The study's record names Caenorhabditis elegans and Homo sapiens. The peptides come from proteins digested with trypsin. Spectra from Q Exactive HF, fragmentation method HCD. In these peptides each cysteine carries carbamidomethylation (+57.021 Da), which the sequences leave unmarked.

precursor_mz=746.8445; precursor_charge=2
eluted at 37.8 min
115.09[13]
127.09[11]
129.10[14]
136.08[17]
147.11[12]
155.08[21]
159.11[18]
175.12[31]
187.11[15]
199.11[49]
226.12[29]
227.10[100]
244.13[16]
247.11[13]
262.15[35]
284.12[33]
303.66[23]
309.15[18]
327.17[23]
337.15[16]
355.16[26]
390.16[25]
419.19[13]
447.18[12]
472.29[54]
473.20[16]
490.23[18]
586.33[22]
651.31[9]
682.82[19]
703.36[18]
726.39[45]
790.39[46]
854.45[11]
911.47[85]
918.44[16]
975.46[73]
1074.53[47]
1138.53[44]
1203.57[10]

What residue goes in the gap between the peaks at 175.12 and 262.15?
Between the peaks lies a gap of 87.03, matching serine (S), for which the residue mass is 87.03.

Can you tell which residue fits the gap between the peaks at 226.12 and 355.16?
The gap equals 129.04 and corresponds to glutamate (E), which has a residue mass of 129.04.

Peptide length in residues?
It has 14 residues.

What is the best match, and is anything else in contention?
AGPEYGQGM[Oxidation]NPISR - 99%

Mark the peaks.
Y immonium = 136.08; y1 = 175.12; b3 = 226.12; y2 = 262.15; internal-GPE = 284.12; a4 = 327.17; b4-H2O = 337.15; b4 = 355.16; internal-PEY = 390.16; internal-GPEY = 447.18; y4 = 472.29; y5 = 586.33; y12++ = 682.82; y7-CH4SO = 726.39; y7 = 790.39; y8-CH4SO = 854.45; y9-CH4SO = 911.47; y8 = 918.44; y9 = 975.46; y10-CH4SO = 1074.53; y10 = 1138.53; y11-CH4SO = 1203.57

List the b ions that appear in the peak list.
b3 and b4.

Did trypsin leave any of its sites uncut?
No missed cleavages.

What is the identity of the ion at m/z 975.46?
The peak at m/z 975.46 belongs to y9, i.e. the last 9 residues (GQGMNPISR), charge 1+.

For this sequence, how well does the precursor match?
We calculate m/z 746.8461, so the error is -2.1 ppm.